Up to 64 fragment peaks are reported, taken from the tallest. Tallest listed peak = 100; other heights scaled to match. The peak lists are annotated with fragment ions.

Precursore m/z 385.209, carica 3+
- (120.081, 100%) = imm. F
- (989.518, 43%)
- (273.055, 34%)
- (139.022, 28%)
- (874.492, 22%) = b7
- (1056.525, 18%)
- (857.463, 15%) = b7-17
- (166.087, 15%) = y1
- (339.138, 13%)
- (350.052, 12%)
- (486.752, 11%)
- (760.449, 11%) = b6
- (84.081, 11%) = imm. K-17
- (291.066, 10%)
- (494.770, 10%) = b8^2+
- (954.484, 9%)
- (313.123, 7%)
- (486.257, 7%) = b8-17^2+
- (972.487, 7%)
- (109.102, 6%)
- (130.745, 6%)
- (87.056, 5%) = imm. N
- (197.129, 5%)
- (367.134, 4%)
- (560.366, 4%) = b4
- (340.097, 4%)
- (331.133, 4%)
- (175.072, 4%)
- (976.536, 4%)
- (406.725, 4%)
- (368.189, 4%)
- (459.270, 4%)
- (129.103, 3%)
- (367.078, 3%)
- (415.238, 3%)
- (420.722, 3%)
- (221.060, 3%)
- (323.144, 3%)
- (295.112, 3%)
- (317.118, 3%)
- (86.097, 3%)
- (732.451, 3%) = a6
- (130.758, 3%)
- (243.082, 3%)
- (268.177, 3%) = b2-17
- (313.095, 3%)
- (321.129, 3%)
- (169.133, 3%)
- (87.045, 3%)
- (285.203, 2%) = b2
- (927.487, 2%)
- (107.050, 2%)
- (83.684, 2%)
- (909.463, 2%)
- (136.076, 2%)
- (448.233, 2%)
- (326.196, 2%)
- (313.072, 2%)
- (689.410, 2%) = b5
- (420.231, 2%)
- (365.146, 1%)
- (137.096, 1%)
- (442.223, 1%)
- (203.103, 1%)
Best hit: KRFKEANNF (firm, 99%)
Mods: none
Monoisotopic mass: 1152.6040 Da
Order not shown by the fragments: K1-R2, F3-K4

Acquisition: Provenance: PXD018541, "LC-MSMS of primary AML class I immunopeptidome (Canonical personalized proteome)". The sample was sourced from Homo sapiens. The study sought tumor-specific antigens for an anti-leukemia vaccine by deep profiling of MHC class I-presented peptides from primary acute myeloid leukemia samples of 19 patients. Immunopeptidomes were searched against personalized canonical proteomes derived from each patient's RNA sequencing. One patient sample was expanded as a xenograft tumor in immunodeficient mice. Experimental condition: material: leukemic blasts; clinical group: acute myeloid leukemia; extract: MHC class I peptides. No protease was used to prepare these peptides. Note that the instrument was Q Exactive HF.